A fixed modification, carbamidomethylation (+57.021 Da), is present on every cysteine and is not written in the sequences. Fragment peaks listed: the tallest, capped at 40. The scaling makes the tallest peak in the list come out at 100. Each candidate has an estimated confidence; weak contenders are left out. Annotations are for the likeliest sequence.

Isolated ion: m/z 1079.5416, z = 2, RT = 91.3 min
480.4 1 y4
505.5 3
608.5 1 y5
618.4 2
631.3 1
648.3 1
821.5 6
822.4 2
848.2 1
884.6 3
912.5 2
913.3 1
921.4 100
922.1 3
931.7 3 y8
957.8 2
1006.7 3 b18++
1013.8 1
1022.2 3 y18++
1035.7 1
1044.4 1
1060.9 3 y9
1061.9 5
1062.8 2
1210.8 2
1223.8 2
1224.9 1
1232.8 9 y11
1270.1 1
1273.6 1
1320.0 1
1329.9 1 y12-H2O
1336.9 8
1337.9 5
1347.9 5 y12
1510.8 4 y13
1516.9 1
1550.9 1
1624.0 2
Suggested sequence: DNGTFIYDGDEPLLKPHVK (secure)
Mods: none; Elemental formula: C98H148N24O31; Monoisotopic mass: 2157.0742 Da; Mass error: -2.6 ppm; Backbone bonds with an ion: 9 of 18; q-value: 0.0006; Species: Staphylococcus aureus; Observed mass: 2157.069 Da; Order not shown by the fragments: N2-I6, G9-D10, P12-L14, P16-V18

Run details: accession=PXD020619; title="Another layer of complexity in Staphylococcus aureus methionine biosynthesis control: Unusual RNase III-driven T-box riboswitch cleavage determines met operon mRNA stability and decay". The material is from Staphylococcus aureus subsp. aureus str. Newman. Cleavage enzyme: trypsin. Fragmentation was done with CID. Fragment m/z values are accurate only to about 0.5.